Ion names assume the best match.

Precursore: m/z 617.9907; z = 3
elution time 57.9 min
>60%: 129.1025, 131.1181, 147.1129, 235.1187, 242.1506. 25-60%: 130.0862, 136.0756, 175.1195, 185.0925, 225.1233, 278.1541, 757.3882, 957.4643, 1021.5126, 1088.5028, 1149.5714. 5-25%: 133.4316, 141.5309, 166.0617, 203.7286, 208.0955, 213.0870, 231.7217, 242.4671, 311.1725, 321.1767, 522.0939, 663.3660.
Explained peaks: y1-H2O = 129.1025, y1-NH3 = 130.0862, y1 = 147.1129, y4(2+) = 225.1233, b2 = 242.1506, y3 = 321.1767, y6 = 663.3660, b15-H2O(2+) = 757.3882, y10 = 1021.5126, y11 = 1149.5714
Match: LQGAVPHQSGVDTLQSSK (confidence 0.90)
Chemical formula: C78H130N24O28
Theoretical neutral mass: 1850.9486 Da
Intensity explained: 47%
Backbone bonds with an ion: 7 of 17
Protein match: Uncharacterized protein (LtaPh_2205300, A0A640KGD8)
Species: Leishmania tarentolae

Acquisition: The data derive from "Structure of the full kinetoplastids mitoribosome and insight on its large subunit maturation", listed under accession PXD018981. Species in the dataset: Leishmania tarentolae and Trypanosoma cruzi cruzi. The proteins had been digested by trypsin. Acquisition: HCD on Q Exactive.